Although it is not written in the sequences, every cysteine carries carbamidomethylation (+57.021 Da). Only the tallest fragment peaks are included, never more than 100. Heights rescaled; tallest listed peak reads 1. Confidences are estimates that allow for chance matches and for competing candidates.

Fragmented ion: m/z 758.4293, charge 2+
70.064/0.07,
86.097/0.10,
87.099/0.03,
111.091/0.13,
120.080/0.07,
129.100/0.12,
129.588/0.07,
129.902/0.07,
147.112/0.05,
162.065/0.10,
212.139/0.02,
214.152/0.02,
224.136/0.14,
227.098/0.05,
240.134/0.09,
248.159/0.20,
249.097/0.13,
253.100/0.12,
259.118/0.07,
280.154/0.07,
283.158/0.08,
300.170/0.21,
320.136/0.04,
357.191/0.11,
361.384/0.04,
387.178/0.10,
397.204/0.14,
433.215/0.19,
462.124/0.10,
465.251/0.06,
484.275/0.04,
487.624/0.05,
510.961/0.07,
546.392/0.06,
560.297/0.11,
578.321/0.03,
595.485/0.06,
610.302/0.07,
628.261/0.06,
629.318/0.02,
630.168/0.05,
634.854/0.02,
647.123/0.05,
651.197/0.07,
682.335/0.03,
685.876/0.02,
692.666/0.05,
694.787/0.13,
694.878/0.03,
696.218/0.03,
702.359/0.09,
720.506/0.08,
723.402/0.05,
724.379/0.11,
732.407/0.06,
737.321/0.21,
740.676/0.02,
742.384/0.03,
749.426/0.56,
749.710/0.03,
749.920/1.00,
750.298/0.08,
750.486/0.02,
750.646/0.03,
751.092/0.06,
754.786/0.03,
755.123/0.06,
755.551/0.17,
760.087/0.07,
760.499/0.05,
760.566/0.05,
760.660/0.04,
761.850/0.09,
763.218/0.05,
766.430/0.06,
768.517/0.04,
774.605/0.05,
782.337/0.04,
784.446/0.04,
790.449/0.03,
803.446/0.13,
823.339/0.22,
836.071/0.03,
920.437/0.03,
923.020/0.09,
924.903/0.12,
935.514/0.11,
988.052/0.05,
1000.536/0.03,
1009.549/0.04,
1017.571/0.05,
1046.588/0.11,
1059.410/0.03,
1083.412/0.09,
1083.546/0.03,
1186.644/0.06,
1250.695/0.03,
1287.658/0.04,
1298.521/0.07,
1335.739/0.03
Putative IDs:
* QIKETLAHFSLTK (0.90)
Mods: none
Molecular formula: C69H114N18O20
Calculated mass: 1514.8457 Da
Intensity explained: 30%
Bonds covered: 6 of 12
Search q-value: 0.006
Protein match: hexokinase (HK1, A0A5F5PLX4)
Peak identities:
86.097	Imm-L/I
120.080	Imm-F
147.112	y1
214.152	a2
224.136	b2-H2O
248.159	y2
578.321	b10^2
634.854	b11^2
685.876	y12-NH3^2
732.407	y6
749.426	precursor-H2O^2
749.920	precursor-NH3^2
784.446	b7
803.446	y7
1000.536	y9-NH3
1017.571	y9
1250.695	b11-H2O

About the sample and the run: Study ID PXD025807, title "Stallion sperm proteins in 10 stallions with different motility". Sample origin: Equus caballus. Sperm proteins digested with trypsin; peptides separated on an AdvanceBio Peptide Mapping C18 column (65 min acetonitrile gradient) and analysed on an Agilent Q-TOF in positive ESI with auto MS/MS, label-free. Proteolytic enzyme: trypsin. Fragmentation: CID.